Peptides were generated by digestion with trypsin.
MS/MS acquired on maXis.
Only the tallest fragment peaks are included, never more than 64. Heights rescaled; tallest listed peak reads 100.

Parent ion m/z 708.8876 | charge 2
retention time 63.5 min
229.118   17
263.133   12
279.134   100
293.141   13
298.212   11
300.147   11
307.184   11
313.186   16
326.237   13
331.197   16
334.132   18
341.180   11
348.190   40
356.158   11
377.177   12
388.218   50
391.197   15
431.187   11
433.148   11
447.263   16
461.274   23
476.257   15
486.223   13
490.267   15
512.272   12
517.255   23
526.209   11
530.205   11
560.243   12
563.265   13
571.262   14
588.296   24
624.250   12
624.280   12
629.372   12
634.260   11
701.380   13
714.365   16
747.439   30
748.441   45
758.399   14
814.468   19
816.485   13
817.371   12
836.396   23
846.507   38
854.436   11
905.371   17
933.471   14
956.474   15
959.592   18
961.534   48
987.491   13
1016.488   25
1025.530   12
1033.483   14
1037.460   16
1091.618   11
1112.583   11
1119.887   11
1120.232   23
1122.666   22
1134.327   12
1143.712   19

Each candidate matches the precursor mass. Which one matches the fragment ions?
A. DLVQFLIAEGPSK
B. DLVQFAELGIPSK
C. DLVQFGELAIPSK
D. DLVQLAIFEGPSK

A

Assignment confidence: 0.99
Assignments: 229.118 (b2), 298.212 (int(LIA)), 313.186 (y3-H2O), 331.197 (y3), 388.218 (y4), 517.255 (y5), 588.296 (y6), 701.380 (y7), 814.468 (y8), 961.534 (y9)